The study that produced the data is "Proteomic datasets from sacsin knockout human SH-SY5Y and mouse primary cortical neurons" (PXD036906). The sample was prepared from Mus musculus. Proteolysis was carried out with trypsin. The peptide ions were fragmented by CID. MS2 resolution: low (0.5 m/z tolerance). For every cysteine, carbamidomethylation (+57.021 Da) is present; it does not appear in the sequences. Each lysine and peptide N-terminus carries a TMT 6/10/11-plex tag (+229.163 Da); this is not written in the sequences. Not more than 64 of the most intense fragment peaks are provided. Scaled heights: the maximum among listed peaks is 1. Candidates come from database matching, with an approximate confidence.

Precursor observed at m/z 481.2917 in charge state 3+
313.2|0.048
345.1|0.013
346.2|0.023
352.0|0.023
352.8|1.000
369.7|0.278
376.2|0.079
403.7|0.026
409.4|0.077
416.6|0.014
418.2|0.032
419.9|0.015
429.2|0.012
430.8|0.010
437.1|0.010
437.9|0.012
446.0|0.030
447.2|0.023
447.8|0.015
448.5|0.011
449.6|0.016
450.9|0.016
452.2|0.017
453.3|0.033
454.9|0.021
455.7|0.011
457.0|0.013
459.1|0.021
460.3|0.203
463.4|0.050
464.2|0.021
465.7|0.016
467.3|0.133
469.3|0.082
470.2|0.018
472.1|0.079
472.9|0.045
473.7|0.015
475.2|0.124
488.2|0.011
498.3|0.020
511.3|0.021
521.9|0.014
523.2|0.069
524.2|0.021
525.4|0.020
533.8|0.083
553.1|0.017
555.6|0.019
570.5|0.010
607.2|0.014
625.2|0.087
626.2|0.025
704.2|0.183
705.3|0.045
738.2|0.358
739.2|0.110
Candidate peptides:
1. GIPQLPCAK [near certain]
Monoisotopic mass: 1440.8529 Da
Bond coverage: 4 of 8
From protein: E3 ubiquitin-protein ligase SH3RF1 (Sh3rf1, Q69ZI1)
Residues: 132-140
Precursor neutral mass: 1440.853 Da
Order not fixed by the main ion series: G1-Q4, C7-A8
Annotation: y1 at 376.2, y4 at 704.2, y4(2+) at 352.8, b4 at 625.2, b4(2+) at 313.2, b5 at 738.2, b5(2+) at 369.7, b6(2+) at 418.2, b8(2+) at 533.8, a3 at 469.3, precursor-H2O(3+) at 475.2, b4 M+1 at 626.2, y4 M+1 at 705.3, b5 M+1 at 739.2